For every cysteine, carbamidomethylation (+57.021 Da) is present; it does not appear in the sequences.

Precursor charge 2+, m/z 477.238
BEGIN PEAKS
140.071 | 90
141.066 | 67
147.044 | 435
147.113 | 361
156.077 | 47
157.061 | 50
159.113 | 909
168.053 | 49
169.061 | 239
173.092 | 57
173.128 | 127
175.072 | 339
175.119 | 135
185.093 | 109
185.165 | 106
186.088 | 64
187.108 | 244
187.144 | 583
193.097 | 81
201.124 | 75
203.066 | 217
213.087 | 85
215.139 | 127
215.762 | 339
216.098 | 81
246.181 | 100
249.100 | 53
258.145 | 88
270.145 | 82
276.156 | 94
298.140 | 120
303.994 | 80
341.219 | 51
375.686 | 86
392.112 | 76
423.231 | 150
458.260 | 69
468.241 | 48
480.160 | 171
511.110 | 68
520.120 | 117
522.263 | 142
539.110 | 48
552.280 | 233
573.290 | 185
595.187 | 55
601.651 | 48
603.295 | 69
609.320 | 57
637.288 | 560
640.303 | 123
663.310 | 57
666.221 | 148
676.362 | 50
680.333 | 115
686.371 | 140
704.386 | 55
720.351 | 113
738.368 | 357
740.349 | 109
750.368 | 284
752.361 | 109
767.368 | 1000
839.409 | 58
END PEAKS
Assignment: SVSQETFR
Conf.: 99%
Mods: none | Monoisotopic mass: 952.4614 Da | Matched intensity: 27% | Cleavages seen: 5 of 7 | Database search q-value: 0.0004 | Neutral mass: 952.461 Da
Annotation: 159.113 a2, 175.119 y1, 187.108 b2, 423.231 y3, 468.241 prec-H2O^2+, 552.280 y4, 663.310 y5-NH3, 680.333 y5, 767.368 y6

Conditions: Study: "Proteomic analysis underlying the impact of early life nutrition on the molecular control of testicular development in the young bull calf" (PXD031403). Sample source (organism): Bos taurus. Sample details: material: testes parenchyma. Enzyme used for proteolysis: trypsin. The instrument was Q Exactive, and the fragmentation method was HCD.